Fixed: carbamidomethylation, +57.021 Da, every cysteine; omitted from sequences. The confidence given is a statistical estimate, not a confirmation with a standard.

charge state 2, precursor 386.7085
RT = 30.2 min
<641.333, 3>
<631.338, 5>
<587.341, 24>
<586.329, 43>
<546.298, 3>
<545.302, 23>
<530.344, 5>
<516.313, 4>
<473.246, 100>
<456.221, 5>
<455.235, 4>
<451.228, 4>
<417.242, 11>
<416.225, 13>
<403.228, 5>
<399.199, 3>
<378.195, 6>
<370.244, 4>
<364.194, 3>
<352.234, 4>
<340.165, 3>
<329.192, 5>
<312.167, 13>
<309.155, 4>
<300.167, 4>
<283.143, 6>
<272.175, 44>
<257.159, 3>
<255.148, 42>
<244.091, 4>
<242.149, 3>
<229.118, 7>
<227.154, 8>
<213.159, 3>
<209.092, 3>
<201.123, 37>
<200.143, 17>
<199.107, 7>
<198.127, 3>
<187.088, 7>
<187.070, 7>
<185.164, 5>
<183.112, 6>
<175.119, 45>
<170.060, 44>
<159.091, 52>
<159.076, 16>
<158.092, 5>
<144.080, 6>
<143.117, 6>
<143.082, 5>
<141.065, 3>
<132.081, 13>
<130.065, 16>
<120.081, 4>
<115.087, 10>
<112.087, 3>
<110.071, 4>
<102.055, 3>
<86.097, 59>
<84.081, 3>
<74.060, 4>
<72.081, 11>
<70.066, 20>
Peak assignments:
* 175.119 = y1+
* 329.192 = y3+
* 416.225 = y4+
* 473.246 = y5+
* 586.329 = y6+
* 300.167 = b2+
* 158.092 = y1-NH3+
* 255.148 = y2-NH3+
* 312.167 = y3-NH3+
* 399.199 = y4-NH3+
* 455.235 = y5-H2O+
* 456.221 = y5-NH3+
* 378.195 = precursor-NH3++
* 70.066 = immonium P
* 86.097 = immonium L/I
* 112.087 = immonium R-NH3
* 159.091 = immonium W
First choice: WLGSGPR (very high)
Modified residues: none
Elemental formula: C35H53N11O9
Bond coverage: 5 of 6
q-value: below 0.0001
Organism: Amycolatopsis mediterranei
Measured neutral mass: 771.402 Da
Order taken from the database: G5-P6

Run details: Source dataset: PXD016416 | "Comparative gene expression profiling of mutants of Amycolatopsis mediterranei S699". Source species: Amycolatopsis mediterranei S699. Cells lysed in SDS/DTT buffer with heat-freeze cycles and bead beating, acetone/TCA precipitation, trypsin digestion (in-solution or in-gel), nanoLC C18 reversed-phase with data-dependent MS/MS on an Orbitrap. Conditions of this sample: material: cells. The proteins had been digested by trypsin. The instrument used was Q Exactive.